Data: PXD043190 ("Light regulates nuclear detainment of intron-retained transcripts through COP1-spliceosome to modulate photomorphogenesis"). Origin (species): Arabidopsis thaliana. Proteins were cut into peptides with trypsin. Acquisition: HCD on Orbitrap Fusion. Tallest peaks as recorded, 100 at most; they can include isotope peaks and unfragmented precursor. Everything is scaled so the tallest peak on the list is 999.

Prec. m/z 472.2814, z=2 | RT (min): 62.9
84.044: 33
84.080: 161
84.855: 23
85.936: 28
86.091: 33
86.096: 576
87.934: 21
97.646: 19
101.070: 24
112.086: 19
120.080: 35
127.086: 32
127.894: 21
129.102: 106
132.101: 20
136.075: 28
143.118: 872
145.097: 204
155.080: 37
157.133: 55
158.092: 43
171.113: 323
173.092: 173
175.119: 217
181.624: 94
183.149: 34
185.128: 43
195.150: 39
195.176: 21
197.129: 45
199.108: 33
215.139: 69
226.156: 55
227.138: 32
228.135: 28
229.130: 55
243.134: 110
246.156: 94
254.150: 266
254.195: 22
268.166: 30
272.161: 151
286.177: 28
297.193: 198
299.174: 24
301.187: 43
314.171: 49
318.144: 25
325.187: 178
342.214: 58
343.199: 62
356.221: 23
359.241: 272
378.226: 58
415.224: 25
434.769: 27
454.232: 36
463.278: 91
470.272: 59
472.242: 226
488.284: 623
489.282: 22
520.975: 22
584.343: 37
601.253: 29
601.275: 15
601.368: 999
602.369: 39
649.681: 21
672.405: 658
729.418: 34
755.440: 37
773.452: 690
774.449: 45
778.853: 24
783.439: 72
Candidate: GLTALELAR
Certainty: secure, 99%
Could also be: none
Formula: C41H74N12O13
Calculated monoisotopic mass: 942.5498 Da
Precursor mass error: -1.7 ppm
Cleavages seen: 7 of 8
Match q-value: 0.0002
Peak assignments:
ion	m/z
Imm-E-H2O	84.044
Imm-L/I	86.096
Imm-R-NH3	112.086
a2	143.118
internal TA-CO	145.097
internal TA-H2O	155.080
internal AL-CO	157.133
y1-NH3	158.092
b2	171.113
internal TA	173.092
y1	175.119
internal AL	185.128
internal LT-H2O	197.129
internal LT	215.139
y2-NH3	229.130
internal LE	243.134
y2	246.156
b3-H2O	254.150
internal LTA-H2O	268.166
b3	272.161
internal LTA	286.177
y5++	301.187
internal ALE	314.171
b4-H2O	325.187
y3-NH3	342.214
b4	343.199
internal LEL	356.221
y3	359.241
y7-H2O++	378.226
y8-H2O++	434.769
precursor-H2O++	463.278
y4-H2O	470.272
y4	488.284
y4 iso1	489.282
y5-NH3	584.343
y5	601.368
y5 iso1	602.369
y6	672.405
y7-H2O	755.440
y7	773.452
y7 iso1	774.449